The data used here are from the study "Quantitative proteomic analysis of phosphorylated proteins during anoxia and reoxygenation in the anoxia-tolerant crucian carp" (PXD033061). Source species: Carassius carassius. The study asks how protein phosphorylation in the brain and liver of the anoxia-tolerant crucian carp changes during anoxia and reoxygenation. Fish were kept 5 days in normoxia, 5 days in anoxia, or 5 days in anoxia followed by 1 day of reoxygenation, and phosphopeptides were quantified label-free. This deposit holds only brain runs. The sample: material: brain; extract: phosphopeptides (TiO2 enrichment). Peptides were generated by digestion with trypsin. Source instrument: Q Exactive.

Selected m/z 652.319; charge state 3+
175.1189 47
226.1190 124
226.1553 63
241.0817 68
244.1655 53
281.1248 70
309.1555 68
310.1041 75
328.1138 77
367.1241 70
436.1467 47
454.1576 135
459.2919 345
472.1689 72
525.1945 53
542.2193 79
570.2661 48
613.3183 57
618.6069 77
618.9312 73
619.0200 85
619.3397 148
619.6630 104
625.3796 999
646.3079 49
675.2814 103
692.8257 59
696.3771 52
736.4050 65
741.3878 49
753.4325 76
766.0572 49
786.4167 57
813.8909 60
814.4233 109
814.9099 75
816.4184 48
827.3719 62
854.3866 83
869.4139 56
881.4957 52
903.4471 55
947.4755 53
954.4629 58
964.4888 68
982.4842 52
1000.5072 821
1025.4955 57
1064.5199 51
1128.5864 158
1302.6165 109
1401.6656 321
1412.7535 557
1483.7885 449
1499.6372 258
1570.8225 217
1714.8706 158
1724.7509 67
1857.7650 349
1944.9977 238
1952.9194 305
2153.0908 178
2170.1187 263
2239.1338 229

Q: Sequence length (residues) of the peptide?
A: Length: 20 residues.

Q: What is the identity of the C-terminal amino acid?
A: K, lysine.

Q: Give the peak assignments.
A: 459.2919 (y4) | 816.4184 (y8) | 903.4471 (y9) | 1000.5072 (y10) | 1128.5864 (y11) | 1412.7535 (y14) | 1483.7885 (y15) | 1570.8225 (y16) | 814.4233 (y17(2+)) | 1714.8706 (y18) | 241.0817 (b2) | 328.1138 (b3) | 472.1689 (b5) | 570.2661 (b12(2+)) | 741.3878 (y7-H2O) | 982.4842 (y10-H2O) | 310.1041 (b3-H2O) | 367.1241 (b4-H2O) | 454.1576 (b5-H2O) | 525.1945 (b6-H2O) | 646.3079 (precursor-H2O(3+)) | 542.2193 (internal PSGGQD)

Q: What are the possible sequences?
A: [Gln->pyro-Glu]-QESGSAGNIKPSGGQDPSKK, 0.99

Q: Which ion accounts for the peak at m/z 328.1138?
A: m/z: 328.1138 | Ion: b3 | Description: the first 3 residues (QES), charge 1+

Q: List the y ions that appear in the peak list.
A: y4, y8, y9, y10, y11, y14, y15, y16, y17 and y18.

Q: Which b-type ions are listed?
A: b2, b3, b5 and b12.